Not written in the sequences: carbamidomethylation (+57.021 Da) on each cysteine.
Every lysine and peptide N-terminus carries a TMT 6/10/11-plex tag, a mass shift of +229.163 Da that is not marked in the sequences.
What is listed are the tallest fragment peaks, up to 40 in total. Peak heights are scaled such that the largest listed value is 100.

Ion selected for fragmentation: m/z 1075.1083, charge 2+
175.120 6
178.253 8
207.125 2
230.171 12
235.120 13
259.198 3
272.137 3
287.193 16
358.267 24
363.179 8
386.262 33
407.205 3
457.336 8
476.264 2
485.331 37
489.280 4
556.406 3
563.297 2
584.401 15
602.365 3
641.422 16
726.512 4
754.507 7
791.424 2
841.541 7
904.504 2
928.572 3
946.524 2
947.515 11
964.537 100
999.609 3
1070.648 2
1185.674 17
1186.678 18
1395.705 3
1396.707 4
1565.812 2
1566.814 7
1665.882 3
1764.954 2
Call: GVVVGLSSAADPHQLSLNR [99%]
Precursor error: +7.7 ppm | Cleavages seen: 14 of 18 | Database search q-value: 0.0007 | Protein match: Uncharacterized protein (Dhaf_4042, B8FT36) | Location: 93-111 | Observed mass: 2148.202 Da | Stretches of unproven order: P12-Q14, S16-N18
Annotation: y(1) at 175.12, internal PH-CO at 207.13, intact tag at 230.17, internal PH at 235.12, a(1) at 259.20, y(2)-NH3 at 272.14, b(1) at 287.19, a(2) at 358.27, internal PHQ at 363.18, b(2) at 386.26, a(3) at 457.34, internal PHQL at 476.26, b(3) at 485.33, y(4) at 489.28, a(4) at 556.41, internal PHQLS at 563.30, b(4) at 584.40, y(5) at 602.37, b(5) at 641.42, a(6) at 726.51, b(6) at 754.51, b(7) at 841.54, b(8) at 928.57, y(8)-H2O at 946.52, y(8)-NH3 at 947.52, y(8) at 964.54, b(9) at 999.61, b(10) at 1070.65, b(11) at 1185.67, b(11) 13C at 1186.68, y(13) at 1395.71, y(13) 13C at 1396.71, y(15) at 1565.81

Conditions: Species of origin: Desulfitobacterium hafniense DCB-2. Sample conditions: strain: DCB-2; material: cells; extract: OFF-Gel peptide fraction; fraction: 10. The sample was digested using trypsin. Fragmentation: HCD; instrument: Orbitrap Fusion Lumos.